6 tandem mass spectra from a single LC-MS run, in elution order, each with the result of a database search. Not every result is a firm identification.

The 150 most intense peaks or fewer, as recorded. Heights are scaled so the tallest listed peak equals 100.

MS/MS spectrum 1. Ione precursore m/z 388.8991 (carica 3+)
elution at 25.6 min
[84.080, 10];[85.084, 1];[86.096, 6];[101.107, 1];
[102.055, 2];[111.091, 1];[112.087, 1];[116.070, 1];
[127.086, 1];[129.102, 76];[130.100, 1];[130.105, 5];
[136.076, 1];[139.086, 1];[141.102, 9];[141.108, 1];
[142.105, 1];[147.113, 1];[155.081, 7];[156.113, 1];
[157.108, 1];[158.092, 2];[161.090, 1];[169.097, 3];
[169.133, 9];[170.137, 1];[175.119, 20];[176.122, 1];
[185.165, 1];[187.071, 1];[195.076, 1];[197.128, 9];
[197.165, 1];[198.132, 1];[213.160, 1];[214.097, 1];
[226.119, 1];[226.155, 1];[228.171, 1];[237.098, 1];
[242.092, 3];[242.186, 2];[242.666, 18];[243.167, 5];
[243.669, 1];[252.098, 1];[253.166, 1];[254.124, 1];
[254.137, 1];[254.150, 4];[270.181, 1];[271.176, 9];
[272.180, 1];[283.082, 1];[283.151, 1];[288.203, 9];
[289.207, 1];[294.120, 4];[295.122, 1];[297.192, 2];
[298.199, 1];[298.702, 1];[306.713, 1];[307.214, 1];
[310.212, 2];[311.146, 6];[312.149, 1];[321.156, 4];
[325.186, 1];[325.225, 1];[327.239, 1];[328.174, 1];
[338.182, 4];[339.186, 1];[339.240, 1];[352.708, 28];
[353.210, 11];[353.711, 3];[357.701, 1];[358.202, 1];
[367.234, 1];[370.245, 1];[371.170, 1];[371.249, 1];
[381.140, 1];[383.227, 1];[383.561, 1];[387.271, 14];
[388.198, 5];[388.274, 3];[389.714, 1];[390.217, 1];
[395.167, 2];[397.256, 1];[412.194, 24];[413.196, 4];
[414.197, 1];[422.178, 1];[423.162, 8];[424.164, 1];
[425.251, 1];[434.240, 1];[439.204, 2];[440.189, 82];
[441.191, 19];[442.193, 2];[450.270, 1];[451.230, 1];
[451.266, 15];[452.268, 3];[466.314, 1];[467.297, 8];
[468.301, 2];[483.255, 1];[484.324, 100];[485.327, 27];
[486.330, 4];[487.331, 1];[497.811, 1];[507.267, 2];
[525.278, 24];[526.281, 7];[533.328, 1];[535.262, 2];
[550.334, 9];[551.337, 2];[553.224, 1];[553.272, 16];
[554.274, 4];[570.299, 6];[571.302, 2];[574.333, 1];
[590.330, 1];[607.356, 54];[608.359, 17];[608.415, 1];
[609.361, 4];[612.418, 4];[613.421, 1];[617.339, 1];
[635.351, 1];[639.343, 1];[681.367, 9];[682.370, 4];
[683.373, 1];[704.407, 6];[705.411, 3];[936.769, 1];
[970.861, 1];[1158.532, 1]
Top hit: RN(-nh3)GELKPVIR [70%]; alternatively none of these [30%]
Fragment ions: 484.324 y(4), 440.189 b(4), 485.327 y(4) iso1, 525.278 a(5), 412.194 a(4), 175.119 y(1), 441.191 b(4) iso1, 242.666 y(4)++, 553.272 b(5), 387.271 y(3), 84.080 immonium K-NH3, 288.203 y(2), 169.133 PV-CO internal, 681.367 b(6), 197.128 PV internal, 271.176 y(2)-NH3, 467.297 y(4)-NH3, 423.162 b(4)-NH3, 526.281 a(5) iso1, 311.146 b(3), 86.096 immonium L/I, 243.167 y(4)++ iso1, 612.418 y(5), 554.274 b(5) iso1, 413.196 a(4) iso1, 682.370 b(6) iso1, 486.330 y(4) iso2, 294.120 b(3)-NH3, 388.274 y(3) iso1, 442.193 b(4) iso2, 158.092 y(1)-NH3, 242.186 LK internal, 535.262 b(5)-H2O, 310.212 PVI internal, 468.301 y(4)-NH3 iso1, 102.055 immonium E, 370.245 y(3)-NH3, 383.227 parent-NH3+++, 226.155 KP internal, 424.164 b(4)-NH3 iso1, 613.421 y(5) iso1, 289.207 y(2) iso1, 185.165 VI-CO internal, 466.314 y(4)-H2O, 243.669 y(4)++ iso2, 283.151 a(3), 176.122 y(1) iso1, 306.713 y(5)++, 237.098 b(2)-NH3, 213.160 VI internal, 112.087 immonium R-NH3, 101.107 immonium K, 198.132 PV internal iso1, 339.240 LKP internal, 272.180 y(2)-NH3 iso1, 254.124 b(2), 312.149 b(3) iso1, 157.108 y(1)-H2O, 683.373 b(6) iso2, 422.178 b(4)-H2O, 383.561 parent-NH3+++ iso1, 187.071 GE internal, 170.137 PV-CO internal iso1, 295.122 b(3)-NH3 iso1, 371.249 y(3)-NH3 iso1, 487.331 y(4) iso3, 325.225 KPV internal, 85.084 immonium K-NH3 iso1, 307.214 y(5)++ iso1, 414.197 a(4) iso2

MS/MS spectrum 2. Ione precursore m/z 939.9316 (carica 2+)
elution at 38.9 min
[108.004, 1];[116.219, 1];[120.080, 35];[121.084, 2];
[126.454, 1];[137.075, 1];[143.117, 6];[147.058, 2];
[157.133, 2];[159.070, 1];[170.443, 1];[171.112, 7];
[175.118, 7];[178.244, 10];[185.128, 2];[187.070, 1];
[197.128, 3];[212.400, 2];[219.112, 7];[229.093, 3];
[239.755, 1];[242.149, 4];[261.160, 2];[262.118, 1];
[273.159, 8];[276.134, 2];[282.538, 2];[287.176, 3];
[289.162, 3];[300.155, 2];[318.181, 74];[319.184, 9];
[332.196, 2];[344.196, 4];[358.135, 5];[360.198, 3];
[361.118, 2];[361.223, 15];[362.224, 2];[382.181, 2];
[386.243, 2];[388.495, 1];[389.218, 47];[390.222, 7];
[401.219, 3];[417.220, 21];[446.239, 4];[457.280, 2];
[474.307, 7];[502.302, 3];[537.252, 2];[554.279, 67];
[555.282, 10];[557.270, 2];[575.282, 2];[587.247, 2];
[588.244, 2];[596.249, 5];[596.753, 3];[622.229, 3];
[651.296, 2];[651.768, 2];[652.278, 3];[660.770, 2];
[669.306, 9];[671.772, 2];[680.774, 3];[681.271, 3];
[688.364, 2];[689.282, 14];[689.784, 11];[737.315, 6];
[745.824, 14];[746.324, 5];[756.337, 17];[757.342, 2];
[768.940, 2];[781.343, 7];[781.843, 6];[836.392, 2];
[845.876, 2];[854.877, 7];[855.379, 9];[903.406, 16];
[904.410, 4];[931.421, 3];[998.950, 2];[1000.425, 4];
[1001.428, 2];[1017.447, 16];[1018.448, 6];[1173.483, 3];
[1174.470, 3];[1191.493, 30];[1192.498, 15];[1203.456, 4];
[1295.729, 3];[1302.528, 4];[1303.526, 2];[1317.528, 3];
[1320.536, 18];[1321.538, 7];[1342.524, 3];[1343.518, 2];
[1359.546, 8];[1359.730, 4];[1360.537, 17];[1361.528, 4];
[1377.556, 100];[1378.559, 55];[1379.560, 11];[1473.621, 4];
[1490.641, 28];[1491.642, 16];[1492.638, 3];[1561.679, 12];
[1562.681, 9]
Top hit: GLFAIGEC(pam)NFSDHGANR [90%]
Precursor error: +0.4 ppm; Residues whose order the peaks leave open: G1-L2
Fragment ions: 1377.556 y(12), 318.181 b(3), 554.279 y(5), 1378.559 y(12) iso1, 389.218 b(4), 120.080 immonium F, 1191.493 y(10), 1490.641 y(13), 417.220 y(4), 1320.536 y(11), 1360.537 y(12)-NH3, 756.337 y(7), 903.406 y(8), 1491.642 y(13) iso1, 1017.447 y(9), 1192.498 y(10) iso1, 361.223 a(4), 745.824 y(13)++, 689.282 y(12)++, 1561.679 y(14), 1379.560 y(12) iso2, 689.784 y(12)++ iso1, 555.282 y(5) iso1, 1562.681 y(14) iso1, 669.306 y(6), 319.184 b(3) iso1, 855.379 y(15)++ iso1, 1359.546 y(12)-H2O, 854.877 y(15)++, 175.118 y(1), 219.112 FA internal, 781.343 y(14)++, 1321.538 y(11) iso1, 390.222 b(4) iso1, 171.112 b(2), 474.307 a(5), 737.315 y(13)-NH3++, 1018.448 y(9) iso1, 781.843 y(14)++ iso1, 143.117 a(2), 596.249 y(10)++, 746.324 y(13)++ iso1, 1361.528 y(12)-NH3 iso1, 242.149 AIG internal, 904.410 y(8) iso1, 1473.621 y(13)-NH3, 1302.528 y(11)-H2O, 1000.425 y(9)-NH3, 289.162 y(2), 360.198 y(3), 1174.470 y(10)-NH3, 931.421 parent-NH3++, 502.302 b(5), 1173.483 y(10)-H2O, 652.278 y(6)-NH3, 681.271 y(12)-NH3++ iso1, 1492.638 y(13) iso2, 596.753 y(10)++ iso1, 680.774 y(12)-NH3++, 157.133 AI-CO internal, 757.342 y(7) iso1, 261.160 LF internal, 660.770 y(11)++, 121.084 immonium F iso1, 651.768 y(11)-H2O++, 362.224 a(4) iso1, 537.252 y(5)-NH3, 361.118 GEC(pam) internal, 1303.526 y(11)-H2O iso1, 1001.428 y(9)-NH3 iso1, 845.876 y(15)-H2O++, 651.296 y(6)-H2O, 185.128 AI internal, 332.196 LFA internal, 688.364 b(7), 587.247 y(10)-H2O++, 300.155 IGE internal, 262.118 NF internal, 187.070 GE internal

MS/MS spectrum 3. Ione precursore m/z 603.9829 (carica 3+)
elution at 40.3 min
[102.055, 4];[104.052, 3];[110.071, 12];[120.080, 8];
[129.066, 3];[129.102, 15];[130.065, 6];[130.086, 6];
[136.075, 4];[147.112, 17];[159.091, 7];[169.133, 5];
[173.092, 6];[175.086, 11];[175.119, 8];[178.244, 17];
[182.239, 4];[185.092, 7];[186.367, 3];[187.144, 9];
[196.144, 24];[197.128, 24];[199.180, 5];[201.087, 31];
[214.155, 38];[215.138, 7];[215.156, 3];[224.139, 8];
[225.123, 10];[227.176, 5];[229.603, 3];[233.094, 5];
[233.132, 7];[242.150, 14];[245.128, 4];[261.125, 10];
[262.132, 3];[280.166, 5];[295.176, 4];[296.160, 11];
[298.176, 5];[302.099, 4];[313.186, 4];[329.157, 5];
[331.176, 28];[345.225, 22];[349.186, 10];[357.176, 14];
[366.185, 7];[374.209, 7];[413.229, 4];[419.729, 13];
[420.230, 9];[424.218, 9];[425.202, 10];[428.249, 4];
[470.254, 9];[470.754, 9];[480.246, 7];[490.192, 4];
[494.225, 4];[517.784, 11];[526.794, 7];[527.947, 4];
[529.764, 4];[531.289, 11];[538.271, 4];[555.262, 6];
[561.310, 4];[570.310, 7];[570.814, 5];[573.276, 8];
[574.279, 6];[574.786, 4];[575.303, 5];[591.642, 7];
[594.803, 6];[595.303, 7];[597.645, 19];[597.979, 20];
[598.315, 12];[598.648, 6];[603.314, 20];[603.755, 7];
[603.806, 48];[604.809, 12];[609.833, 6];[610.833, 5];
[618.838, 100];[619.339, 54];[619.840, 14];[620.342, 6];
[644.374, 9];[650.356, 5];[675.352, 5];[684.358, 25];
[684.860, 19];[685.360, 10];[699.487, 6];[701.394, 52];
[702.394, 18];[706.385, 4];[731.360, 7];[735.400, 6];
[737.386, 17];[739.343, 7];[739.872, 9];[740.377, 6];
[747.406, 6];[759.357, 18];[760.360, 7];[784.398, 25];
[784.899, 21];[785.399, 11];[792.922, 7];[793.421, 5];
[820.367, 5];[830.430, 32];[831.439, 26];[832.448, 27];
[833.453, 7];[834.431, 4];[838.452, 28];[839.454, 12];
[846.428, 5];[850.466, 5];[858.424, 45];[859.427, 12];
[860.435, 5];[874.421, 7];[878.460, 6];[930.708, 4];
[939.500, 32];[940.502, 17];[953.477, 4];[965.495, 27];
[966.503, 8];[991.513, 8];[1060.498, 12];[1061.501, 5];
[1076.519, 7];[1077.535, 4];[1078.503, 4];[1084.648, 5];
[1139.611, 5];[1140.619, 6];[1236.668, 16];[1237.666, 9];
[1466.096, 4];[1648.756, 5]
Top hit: QIAEMPSITHGIADVAR with an M+1 precursor [99%]
Residues whose order the peaks leave open: Q1-I2, V15-A16
Fragment ions: 618.838 y(12)++, 619.339 y(12)++ iso1, 701.394 y(7), 214.155 a(2), 939.500 y(9), 201.087 AE internal, 838.452 y(8), 784.398 y(15)++, 684.358 y(13)++, 197.128 IT-H2O internal, 345.225 y(3), 784.899 y(15)++ iso1, 597.979 parent-H2O+++ iso1, 684.860 y(13)++ iso1, 597.645 parent-H2O+++, 702.394 y(7) iso1, 940.502 y(9) iso1, 1236.668 y(12), 242.150 b(2), 357.176 GIAD internal, 619.840 y(12)++ iso2, 419.729 y(8)++, 110.071 immonium H, 839.454 y(8) iso1, 598.315 parent-H2O+++ iso2, 296.160 b(3)-NH3, 531.289 y(5), 785.399 y(15)++ iso2, 425.202 b(4)-NH3, 225.123 b(2)-NH3, 685.360 y(13)++ iso2, 420.230 y(8)++ iso1, 470.254 y(9)++, 424.218 b(4)-H2O, 1237.666 y(12) iso1, 739.872 y(14)-H2O++, 470.754 y(9)++ iso1, 187.144 IT-CO internal, 644.374 y(6), 224.139 b(2)-H2O, 175.119 y(1), 739.343 b(7)-H2O, 185.092 PS internal, 570.310 y(11)++, 215.138 IT internal, 526.794 y(10)++, 598.648 parent-H2O+++ iso3, 1140.619 y(11) iso1, 173.092 AE-CO internal, 740.377 y(14)-H2O++ iso1, 620.342 y(12)++ iso3, 609.833 y(12)-H2O++, 555.262 b(5)-H2O, 1139.611 y(11), 675.352 b(13)++, 570.814 y(11)++ iso1, 298.176 PSI internal, 280.166 PSI-H2O internal, 313.186 b(3), 953.477 b(9)-H2O, 561.310 y(11)-H2O++, 102.055 immonium E, 295.176 b(3)-H2O, 104.052 immonium M, 215.156 a(2) iso1

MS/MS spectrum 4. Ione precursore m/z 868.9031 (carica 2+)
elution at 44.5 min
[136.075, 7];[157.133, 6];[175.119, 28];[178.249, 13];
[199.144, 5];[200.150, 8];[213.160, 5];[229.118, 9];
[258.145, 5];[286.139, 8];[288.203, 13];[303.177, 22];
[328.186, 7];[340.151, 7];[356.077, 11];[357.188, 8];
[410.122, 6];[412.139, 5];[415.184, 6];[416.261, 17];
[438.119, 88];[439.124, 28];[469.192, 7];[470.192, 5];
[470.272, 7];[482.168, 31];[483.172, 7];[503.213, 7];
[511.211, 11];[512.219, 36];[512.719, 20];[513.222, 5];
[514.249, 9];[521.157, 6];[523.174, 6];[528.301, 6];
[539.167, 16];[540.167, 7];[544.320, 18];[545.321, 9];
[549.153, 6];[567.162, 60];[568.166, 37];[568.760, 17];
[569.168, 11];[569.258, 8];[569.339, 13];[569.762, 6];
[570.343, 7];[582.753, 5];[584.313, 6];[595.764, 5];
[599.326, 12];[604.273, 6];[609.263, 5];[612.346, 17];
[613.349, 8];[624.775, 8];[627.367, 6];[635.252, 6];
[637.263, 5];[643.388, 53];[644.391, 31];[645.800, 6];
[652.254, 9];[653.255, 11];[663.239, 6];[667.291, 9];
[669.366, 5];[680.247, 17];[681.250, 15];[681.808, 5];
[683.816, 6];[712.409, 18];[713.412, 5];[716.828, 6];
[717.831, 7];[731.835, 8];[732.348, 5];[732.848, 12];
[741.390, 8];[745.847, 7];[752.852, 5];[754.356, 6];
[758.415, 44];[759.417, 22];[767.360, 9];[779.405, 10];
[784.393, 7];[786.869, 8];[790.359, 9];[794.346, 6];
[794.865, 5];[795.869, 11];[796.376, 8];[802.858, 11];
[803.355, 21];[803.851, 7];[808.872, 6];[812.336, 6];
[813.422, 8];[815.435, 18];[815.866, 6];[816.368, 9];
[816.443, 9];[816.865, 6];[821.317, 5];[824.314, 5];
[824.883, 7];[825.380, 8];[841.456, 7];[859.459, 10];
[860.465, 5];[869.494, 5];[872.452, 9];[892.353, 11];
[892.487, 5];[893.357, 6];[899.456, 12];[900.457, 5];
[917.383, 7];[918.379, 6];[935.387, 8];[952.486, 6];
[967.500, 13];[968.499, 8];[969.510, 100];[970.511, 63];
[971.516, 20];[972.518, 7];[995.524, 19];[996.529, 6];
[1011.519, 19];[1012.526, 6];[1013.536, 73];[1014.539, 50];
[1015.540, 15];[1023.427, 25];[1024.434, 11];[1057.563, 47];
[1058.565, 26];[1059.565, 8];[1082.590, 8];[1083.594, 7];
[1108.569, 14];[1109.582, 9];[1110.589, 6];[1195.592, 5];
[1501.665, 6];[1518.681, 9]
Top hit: ADVVEIPTTDVQLGAR, carrying an iron(III) ion in place of three protons (+52.911 Da) at an undetermined site [90%]
Fragment ions: 438.119 b(4), 567.162 b(5), 643.388 y(6), 1057.563 y(10), 758.415 y(7), 568.166 b(5) iso1, 644.391 y(6) iso1, 175.119 y(1), 439.124 b(4) iso1, 1058.565 y(10) iso1, 759.417 y(7) iso1, 303.177 y(3), 544.320 y(5), 416.261 y(4), 680.247 b(6), 539.167 a(5), 681.250 b(6) iso1, 569.168 b(5) iso2, 859.459 y(8), 545.321 y(5) iso1, 652.254 a(6), 514.249 PTTDV internal, 1059.565 y(10) iso2, 741.390 y(7)-NH3, 841.456 y(8)-H2O, 540.167 a(5) iso1, 328.186 VVE internal, 410.122 a(4), 415.184 PTTD internal, 549.153 b(5)-H2O, 860.465 y(8) iso1

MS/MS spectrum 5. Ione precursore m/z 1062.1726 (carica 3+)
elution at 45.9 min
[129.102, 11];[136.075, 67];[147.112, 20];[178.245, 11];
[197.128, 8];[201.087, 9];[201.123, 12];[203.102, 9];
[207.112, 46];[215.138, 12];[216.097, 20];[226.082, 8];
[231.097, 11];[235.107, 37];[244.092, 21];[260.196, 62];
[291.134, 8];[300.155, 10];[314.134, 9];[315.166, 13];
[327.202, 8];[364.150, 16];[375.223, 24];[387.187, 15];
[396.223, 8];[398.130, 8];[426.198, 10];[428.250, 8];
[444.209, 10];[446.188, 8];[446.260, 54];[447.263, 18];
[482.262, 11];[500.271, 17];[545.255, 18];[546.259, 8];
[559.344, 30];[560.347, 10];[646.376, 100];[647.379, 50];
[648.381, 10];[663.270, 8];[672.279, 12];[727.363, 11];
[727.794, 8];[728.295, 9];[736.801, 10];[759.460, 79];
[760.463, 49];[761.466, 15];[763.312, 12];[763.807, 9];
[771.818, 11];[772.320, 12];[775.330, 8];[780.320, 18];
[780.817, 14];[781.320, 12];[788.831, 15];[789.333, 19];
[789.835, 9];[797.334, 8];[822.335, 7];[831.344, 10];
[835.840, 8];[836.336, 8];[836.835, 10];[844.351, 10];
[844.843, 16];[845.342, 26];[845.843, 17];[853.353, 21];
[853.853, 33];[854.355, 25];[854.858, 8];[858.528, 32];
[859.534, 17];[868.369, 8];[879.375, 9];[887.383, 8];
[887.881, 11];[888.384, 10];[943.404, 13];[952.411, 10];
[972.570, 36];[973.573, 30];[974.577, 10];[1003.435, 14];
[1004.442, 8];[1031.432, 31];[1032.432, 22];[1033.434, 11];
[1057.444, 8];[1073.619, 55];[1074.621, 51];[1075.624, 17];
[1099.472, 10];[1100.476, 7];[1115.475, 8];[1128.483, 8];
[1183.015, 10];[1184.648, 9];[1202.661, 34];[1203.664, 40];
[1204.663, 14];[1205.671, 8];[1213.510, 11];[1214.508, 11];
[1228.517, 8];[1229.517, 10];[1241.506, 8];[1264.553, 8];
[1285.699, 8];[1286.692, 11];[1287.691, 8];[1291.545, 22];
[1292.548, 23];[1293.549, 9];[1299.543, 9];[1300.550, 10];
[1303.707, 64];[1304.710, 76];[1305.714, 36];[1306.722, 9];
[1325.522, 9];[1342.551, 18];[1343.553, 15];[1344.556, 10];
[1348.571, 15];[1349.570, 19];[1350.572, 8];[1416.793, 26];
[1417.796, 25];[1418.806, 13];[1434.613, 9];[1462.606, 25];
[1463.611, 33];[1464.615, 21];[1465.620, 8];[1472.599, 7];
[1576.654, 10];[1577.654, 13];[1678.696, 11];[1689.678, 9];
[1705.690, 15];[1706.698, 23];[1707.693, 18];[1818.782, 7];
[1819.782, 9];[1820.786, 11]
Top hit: YAEIDEAMPAPYGN(deam)NELTETNVISIADLK with an M+2 precursor [40%]; alternatively YAEIDEAMPAPYGNN(deam)ELTETNVISIADLK with an M+2 precursor [35%]; alternatively YAETDEAM(ox)PAPYGNNKLTETNVISIADLK [10%]
Fragment ions (first sequence): 646.376 y(6), 759.460 y(7), 1304.710 y(12) iso1, 136.075 immonium Y, 1303.707 y(12), 260.196 y(2), 1073.619 y(10), 446.260 y(4), 1074.621 y(10) iso1, 647.379 y(6) iso1, 760.463 y(7) iso1, 207.112 a(2), 1203.664 y(11) iso1, 235.107 b(2), 1305.714 y(12) iso2, 972.570 y(9), 1202.661 y(11), 858.528 y(8), 559.344 y(5), 973.573 y(9) iso1, 1416.793 y(13), 1417.796 y(13) iso1, 375.223 y(3), 244.092 NE internal, 216.097 TN internal, 147.112 y(1), 447.263 y(4) iso1, 1075.624 y(10) iso2, 859.534 y(8) iso1, 364.150 b(3), 387.187 SIAD internal, 761.466 y(7) iso2, 1204.663 y(11) iso2, 1418.806 y(13) iso2, 315.166 TNV internal, 201.123 IS internal, 215.138 LT internal, 129.102 y(1)-H2O, 1286.692 y(12)-NH3, 231.097 TE internal, 444.209 ETNV internal, 560.347 y(5) iso1, 300.155 IAD internal, 648.381 y(6) iso2, 974.577 y(9) iso2, 203.102 TE-CO internal, 1184.648 y(11)-H2O, 1306.722 y(12) iso3, 201.087 AE internal, 226.082 NE-H2O internal, 327.202 NVI internal, 428.250 y(4)-H2O, 197.128 LT-H2O internal, 1287.691 y(12)-NH3 iso1, 1205.671 y(11) iso3, 446.188 TETN internal, 1285.699 y(12)-H2O

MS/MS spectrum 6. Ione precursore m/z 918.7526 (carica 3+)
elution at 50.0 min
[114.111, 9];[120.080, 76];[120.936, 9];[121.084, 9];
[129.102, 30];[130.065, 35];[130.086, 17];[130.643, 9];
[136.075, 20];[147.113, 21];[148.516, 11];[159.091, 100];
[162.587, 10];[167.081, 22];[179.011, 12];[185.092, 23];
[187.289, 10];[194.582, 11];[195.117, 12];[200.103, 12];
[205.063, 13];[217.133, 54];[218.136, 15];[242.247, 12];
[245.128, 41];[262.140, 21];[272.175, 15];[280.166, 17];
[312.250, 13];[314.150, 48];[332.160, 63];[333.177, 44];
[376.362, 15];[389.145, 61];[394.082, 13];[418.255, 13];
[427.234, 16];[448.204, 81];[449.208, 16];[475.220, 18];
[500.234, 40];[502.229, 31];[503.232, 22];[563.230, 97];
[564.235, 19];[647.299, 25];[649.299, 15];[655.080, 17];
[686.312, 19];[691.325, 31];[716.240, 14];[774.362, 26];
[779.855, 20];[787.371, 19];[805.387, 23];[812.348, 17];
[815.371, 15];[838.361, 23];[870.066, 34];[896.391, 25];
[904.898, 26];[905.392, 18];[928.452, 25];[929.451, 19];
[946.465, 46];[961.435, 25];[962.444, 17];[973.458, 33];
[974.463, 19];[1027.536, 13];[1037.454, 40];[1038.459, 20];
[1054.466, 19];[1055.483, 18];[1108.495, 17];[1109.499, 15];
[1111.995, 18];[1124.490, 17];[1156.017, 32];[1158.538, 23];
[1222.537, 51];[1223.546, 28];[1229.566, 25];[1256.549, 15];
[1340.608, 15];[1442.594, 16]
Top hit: FPSISDWIWSNQANAAQM(ox)KN(deam)DADK [98%]
Precursor error: -1.2 ppm; Residues whose order the peaks leave open: F1-P2, I4-S5, W9-A13, A16-Q17
Fragment ions: 159.091 immonium W, 563.230 y(5), 448.204 y(4), 120.080 immonium F, 332.160 b(3), 389.145 SDW internal, 217.133 a(2), 1222.537 y(11), 314.150 b(3)-H2O, 946.465 b(8), 333.177 y(3), 245.128 b(2), 500.234 PSISD internal, 1037.454 y(9), 973.458 y(9)-CH4SO, 691.325 y(6), 502.229 ISDW internal, 129.102 y(1)-H2O, 1223.546 y(11) iso1, 904.898 y(16)++, 774.362 y(7)-CH4SO, 647.299 b(6), 961.435 y(17)++, 928.452 b(8)-H2O, 1229.566 y(12)-CH4SO, 896.391 y(16)-NH3++, 838.361 y(7), 1158.538 y(11)-CH4SO, 185.092 PS internal, 167.081 PS-H2O internal, 147.113 y(1), 262.140 y(2), 1038.459 y(9) iso1, 974.463 y(9)-CH4SO iso1, 1054.466 y(18)++, 929.451 b(8)-H2O iso1, 564.235 y(5) iso1, 686.312 PSISDW internal, 905.392 y(16)++ iso1, 1111.995 y(19)++, 1108.495 y(10), 130.086 y(1)-NH3, 427.234 b(4)-H2O, 449.208 y(4) iso1, 218.136 a(2) iso1, 1109.499 y(10) iso1, 815.371 b(7)-H2O, 200.103 QA internal, 121.084 immonium F iso1

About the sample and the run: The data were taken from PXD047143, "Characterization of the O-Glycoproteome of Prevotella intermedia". The biological source of the sample is Prevotella intermedia ATCC 25611 = DSM 20706. Cells lysed and fractionated; SDS-PAGE into 12 gel segments, in-gel trypsin digestion; Dionex UHPLC with Orbitrap Fusion Lumos, FAIMS, HCD/CID/ETD/EThcD. The sample: strain: ATCC 25611. For digestion, trypsin was used. Instrument of acquisition: Orbitrap Fusion Lumos.